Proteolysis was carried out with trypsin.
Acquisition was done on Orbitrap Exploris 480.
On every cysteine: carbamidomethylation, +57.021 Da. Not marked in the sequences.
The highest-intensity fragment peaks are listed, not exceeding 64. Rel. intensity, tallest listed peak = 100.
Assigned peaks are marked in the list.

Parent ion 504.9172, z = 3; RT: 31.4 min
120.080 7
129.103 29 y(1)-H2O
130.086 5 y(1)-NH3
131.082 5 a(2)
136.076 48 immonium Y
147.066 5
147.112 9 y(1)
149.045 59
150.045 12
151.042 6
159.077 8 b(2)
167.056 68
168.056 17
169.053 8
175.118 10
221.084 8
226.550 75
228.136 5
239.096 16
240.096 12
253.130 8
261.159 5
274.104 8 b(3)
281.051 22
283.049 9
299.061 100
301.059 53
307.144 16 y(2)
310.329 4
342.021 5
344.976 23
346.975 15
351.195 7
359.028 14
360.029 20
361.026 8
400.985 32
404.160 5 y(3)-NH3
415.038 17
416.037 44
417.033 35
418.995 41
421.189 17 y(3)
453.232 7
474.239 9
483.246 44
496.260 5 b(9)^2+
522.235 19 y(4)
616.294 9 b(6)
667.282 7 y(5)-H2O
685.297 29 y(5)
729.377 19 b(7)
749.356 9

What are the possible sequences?
* TGDVKDLVYTNCK: 0.99